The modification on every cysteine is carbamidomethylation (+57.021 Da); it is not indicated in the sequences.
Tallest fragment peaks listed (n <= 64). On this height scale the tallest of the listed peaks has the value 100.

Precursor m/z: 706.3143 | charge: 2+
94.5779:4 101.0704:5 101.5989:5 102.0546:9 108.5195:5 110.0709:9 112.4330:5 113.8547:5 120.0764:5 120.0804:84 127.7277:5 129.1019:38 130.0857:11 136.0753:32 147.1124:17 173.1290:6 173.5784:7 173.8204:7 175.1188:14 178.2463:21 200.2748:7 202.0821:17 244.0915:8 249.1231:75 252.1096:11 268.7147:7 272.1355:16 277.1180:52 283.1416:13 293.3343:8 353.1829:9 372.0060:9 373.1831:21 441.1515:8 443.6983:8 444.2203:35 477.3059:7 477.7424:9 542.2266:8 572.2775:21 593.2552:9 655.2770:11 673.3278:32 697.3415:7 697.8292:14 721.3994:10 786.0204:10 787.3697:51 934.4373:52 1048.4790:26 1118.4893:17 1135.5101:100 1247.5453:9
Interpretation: FESNFNTQATN[-17.0265]R
Chance of being right: 75%
Other candidates: other (confidence 25%)
Ion assignments: 101.0704 [imm. Q], 102.0546 [imm. E], 120.0804 [imm. F], 175.1188 [y1], 202.0821 [internal SN], 249.1231 [a2], 272.1355 [y2], 277.1180 [b2], 373.1831 [y3], 444.2203 [y4], 572.2775 [y5], 673.3278 [y6], 787.3697 [y7], 934.4373 [y8], 1048.4790 [y9], 1118.4893 [y10-NH3], 1135.5101 [y10]

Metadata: Taxonomy: Prevotella intermedia ATCC 25611 = DSM 20706. Sample conditions: strain: ATCC 25611. The proteins were cleaved with trypsin. The instrument used was Orbitrap Fusion Lumos.